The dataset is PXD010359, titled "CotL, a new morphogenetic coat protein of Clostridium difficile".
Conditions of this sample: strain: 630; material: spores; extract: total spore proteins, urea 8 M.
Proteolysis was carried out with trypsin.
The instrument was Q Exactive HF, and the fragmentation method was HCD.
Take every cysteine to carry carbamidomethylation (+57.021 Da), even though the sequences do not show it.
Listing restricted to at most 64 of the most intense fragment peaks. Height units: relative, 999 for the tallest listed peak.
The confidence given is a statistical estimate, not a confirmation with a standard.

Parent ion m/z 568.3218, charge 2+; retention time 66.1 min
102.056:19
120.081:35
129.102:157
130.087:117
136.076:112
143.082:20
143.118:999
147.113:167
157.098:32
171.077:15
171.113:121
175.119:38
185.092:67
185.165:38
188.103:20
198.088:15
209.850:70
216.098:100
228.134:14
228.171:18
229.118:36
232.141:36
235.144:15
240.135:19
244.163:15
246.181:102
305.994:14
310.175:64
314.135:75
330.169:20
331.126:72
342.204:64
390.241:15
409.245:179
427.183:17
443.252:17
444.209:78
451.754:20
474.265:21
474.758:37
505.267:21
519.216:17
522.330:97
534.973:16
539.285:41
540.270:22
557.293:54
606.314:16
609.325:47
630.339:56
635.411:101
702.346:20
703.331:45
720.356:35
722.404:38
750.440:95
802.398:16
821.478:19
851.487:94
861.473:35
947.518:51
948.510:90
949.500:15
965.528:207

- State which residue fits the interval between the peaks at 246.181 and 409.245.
  Subtraction gives 163.064, which matches the residue mass of tyrosine (Y) (163.063).

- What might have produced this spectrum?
  GINTDLLYVK
ID confidence: 99%
Not ruled out: none close

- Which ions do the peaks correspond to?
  [(147.113, "y1"), (246.181, "y2"), (409.245, "y3"), (522.330, "y4"), (635.411, "y5"), (750.440, "y6"), (851.487, "y7"), (965.528, "y8"), (171.113, "b2"), (129.102, "y1-H2O"), (130.087, "y1-NH3"), (228.171, "y2-H2O"), (947.518, "y8-H2O"), (948.510, "y8-NH3"), (474.265, "y8-H2O^2"), (474.758, "y8-NH3^2"), (143.118, "a2"), (188.103, "int. NT-CO"), (198.088, "int. NT-H2O"), (216.098, "int. NT"), (228.134, "int. IN"), (229.118, "int. DL"), (331.126, "int. NTD"), (342.204, "int. DLL"), (390.241, "int. LLY"), (443.252, "int. TDLL"), (444.209, "int. INTD"), (505.267, "int. DLLY"), (136.076, "immonium Y")]

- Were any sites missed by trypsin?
  Zero.

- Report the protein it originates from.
  DNA helicase, UvrD/REP type (CD630_13300, Q18BJ7), residues 42 to 51.

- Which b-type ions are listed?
  b2.

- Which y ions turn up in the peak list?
  y1, y2, y3, y4, y5, y6, y7 and y8.